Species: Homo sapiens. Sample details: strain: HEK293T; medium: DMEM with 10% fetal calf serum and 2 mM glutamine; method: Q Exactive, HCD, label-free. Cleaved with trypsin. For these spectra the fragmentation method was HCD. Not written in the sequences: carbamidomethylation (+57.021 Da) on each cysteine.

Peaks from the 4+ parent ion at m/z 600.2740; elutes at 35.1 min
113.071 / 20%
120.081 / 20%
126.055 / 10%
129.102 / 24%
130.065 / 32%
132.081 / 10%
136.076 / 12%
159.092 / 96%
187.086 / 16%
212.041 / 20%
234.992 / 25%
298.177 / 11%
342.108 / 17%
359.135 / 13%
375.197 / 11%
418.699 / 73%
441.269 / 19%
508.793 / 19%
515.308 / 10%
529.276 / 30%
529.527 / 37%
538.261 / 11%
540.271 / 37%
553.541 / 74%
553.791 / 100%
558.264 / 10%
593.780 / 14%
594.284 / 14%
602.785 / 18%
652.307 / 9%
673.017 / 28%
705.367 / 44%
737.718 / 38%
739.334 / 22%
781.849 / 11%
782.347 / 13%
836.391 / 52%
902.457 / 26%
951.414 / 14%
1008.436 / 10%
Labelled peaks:
mz,ion
375.197,y3
538.261,y4
652.307,y5
739.334,y6
836.391,y7
418.699,y7^2
951.414,y8
1008.436,y9
602.785,b11^2
781.849,b14^2
129.102,y1-H2O
558.264,b10-H2O^2
593.780,b11-H2O^2
359.135,internal-WGD
136.076,imm(Y)
159.092,imm(W)
594.284,b11-H2O^2 M+1
782.347,b14^2 M+1
Assignment: RKMEIDDGTSAWGDPSNYNNK (highly likely)
Modified residues: none
Monoisotopic mass: 2397.0655 Da
Protein match: Trinucleotide repeat-containing gene 6C protein (TNRC6C, Q9HCJ0)
Precursor neutral mass: 2397.067 Da